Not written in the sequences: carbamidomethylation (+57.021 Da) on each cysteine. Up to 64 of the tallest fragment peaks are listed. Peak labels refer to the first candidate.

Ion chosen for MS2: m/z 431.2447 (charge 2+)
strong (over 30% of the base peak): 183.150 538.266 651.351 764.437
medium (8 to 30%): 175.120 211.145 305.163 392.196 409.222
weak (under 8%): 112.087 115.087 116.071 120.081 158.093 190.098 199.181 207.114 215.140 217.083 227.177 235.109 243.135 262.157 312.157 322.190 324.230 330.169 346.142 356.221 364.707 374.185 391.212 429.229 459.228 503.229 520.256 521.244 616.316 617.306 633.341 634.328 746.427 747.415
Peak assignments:
y1+ +R: 175.12
y2+ +F: 322.19
y3+ +S: 409.22
y4+ +E: 538.27
y5+ +L: 651.35
y6+ +L: 764.44
b2+ +PL: 211.15
b3+ +L: 324.23
y1-NH3+: 158.09
y2-NH3+: 305.16
y3-H2O+: 391.21
y3-NH3+: 392.20
y4-H2O+: 520.26
y4-NH3+: 521.24
y5-H2O+: 633.34
y5-NH3+: 634.33
y6-H2O+: 746.43
y6-NH3+: 747.42
a2+: 183.15
internal LL-CO: 199.18
internal SF-CO: 207.11
internal LE-CO: 215.14
internal ES: 217.08
internal LL: 227.18
internal SF: 235.11
internal LE: 243.14
internal LES-H2O: 312.16
internal LES: 330.17
internal LLE: 356.22
imm R-NH3: 112.09
imm F: 120.08
Proposed sequence: PLLESFR (secure)
Modifications: none
Chemical formula: C40H64N10O11
Theoretical neutral mass: 860.4756 Da
Precursor mass error: -0.9 ppm
Intensity explained: 96%
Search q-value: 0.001

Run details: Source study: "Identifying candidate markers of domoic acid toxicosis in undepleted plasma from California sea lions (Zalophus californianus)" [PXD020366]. The sample was sourced from Zalophus californianus. Re-analysis of undepleted plasma from California sea lions with or without chronic domoic acid toxicosis, to find candidate protein markers of the disease. 31 plasma samples (14 with toxicosis, 17 without) were analysed in randomized order by label-free shotgun proteomics, with a pooled sample as technical replicate. The sample: material: plasma, undepleted. Cleavage enzyme: trypsin. The peptides were measured on Orbitrap Fusion Lumos.